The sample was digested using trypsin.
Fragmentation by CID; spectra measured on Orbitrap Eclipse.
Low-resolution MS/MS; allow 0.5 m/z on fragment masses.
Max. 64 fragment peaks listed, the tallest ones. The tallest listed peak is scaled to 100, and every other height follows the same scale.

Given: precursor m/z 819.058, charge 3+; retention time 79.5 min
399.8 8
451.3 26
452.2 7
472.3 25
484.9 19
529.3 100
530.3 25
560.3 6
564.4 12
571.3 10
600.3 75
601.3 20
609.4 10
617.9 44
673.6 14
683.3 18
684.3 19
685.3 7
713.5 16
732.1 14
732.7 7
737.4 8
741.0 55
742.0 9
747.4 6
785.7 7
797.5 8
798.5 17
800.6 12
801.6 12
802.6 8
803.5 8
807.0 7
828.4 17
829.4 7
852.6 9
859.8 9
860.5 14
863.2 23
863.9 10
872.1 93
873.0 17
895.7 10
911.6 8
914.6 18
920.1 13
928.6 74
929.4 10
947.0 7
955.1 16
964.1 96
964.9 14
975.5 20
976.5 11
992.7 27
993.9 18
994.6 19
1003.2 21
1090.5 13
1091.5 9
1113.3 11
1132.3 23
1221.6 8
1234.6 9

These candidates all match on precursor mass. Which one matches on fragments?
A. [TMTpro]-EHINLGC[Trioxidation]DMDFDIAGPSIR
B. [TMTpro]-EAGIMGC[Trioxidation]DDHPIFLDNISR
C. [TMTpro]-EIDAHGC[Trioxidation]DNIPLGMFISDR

A, i.e. [TMTpro]-EHINLGC[Trioxidation]DMDFDIAGPSIR.

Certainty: high
Assigned peaks:
y4: 472.3
y5: 529.3
y6: 600.3
y7: 713.5
y8: 828.4
y9: 975.5
y10: 1090.5
y11: 1221.6
b2: 571.3
b3: 684.3
b4: 798.5
b4 2+: 399.8
b5: 911.6
b6 2+: 484.9
b7 2+: 560.3
b8: 1234.6
b8 2+: 617.9
b9 2+: 683.3
b10 2+: 741.0
b12 2+: 872.1
b13 2+: 928.6
b14 2+: 964.1
b15 2+: 992.7
y5 iso1: 530.3
y6 iso1: 601.3
b3 iso1: 685.3
y9 iso1: 976.5
y10 iso1: 1091.5